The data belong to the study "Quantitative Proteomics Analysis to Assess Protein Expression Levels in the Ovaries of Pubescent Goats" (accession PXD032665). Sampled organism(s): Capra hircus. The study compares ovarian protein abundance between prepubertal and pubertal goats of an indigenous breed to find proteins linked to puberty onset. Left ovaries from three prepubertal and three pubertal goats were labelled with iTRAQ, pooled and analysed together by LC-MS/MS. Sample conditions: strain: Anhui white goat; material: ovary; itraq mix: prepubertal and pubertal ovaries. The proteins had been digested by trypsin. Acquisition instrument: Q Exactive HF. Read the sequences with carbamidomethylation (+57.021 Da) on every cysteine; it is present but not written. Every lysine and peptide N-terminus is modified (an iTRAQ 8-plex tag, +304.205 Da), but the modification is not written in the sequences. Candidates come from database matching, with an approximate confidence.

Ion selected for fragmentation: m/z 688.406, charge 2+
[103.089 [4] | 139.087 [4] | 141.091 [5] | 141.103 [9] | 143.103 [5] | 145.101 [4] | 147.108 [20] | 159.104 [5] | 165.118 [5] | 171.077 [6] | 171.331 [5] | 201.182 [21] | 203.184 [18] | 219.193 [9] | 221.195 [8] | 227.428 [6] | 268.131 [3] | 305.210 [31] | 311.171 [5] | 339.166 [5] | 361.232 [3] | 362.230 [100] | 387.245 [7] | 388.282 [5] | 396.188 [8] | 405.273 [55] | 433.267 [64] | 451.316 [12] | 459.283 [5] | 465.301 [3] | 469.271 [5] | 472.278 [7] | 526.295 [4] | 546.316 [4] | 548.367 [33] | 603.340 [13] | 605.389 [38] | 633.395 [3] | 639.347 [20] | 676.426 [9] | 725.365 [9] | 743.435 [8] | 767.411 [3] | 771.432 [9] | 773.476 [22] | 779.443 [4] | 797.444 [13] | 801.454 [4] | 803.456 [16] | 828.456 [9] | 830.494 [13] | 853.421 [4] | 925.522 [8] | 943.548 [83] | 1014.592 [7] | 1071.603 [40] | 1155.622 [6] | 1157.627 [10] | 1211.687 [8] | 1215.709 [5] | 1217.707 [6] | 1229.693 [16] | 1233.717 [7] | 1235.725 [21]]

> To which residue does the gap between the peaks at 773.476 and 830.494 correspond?
Taking the difference yields 57.018, in agreement with glycine (G), residue mass 57.021.

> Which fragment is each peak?
362.230 (b1) | 305.210 (tag ion) | 773.476 (y5) | 830.494 (y6) | 797.444 (b6) | 603.340 (b4) | 451.316 (y1) | 676.426 (y4) | 925.522 (b8) | 387.245 (y5++) | 1014.592 (y8) | 339.166 (int(SPGP)) | 546.316 (b3) | 779.443 (b6-H2O)

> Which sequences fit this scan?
{"GSPGPPGAK": "95%"}

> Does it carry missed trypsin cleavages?
None were missed.